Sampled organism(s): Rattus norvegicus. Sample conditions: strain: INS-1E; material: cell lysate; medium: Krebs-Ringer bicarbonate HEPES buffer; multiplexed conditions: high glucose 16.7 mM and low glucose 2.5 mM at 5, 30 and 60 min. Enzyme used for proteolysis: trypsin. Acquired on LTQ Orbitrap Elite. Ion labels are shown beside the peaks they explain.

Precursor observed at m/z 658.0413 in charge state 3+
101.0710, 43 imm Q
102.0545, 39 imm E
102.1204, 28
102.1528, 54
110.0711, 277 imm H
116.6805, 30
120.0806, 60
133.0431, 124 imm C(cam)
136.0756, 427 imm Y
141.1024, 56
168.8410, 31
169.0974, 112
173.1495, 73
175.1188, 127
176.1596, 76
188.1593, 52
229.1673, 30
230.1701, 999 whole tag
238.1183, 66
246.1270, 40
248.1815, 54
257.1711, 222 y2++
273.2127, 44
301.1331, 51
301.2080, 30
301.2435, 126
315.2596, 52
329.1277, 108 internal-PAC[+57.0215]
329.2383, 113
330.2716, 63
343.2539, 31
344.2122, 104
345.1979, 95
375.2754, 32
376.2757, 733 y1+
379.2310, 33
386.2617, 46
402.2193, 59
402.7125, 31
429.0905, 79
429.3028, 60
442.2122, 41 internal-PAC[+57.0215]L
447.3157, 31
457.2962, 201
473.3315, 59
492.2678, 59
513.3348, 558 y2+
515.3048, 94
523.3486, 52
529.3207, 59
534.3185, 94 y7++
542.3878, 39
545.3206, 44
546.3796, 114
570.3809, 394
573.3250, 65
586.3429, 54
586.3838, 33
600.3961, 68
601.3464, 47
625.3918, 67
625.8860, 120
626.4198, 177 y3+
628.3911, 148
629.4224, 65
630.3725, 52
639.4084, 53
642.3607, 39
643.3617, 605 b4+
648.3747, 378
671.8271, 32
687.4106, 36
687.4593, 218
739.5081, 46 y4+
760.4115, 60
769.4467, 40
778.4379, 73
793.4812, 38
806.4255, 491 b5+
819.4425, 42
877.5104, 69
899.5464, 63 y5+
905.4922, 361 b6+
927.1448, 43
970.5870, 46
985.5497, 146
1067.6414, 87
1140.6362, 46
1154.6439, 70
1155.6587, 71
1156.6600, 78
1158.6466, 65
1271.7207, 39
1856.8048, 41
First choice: [+229.1629]-QGVEYVPAC[+57.0215]LLHK[+229.1629], probable
Mods: a TMT 6/10/11-plex tag on the N-terminus, carbamidomethylation on C9 and a TMT 6/10/11-plex tag on K13; Molecular formula: C84[13C]8H148N20[15N]2O23S; Error: +0.2 ppm; Precursor neutral mass: 1971.102 Da; Order taken from the database: Q1-E4, P7-A8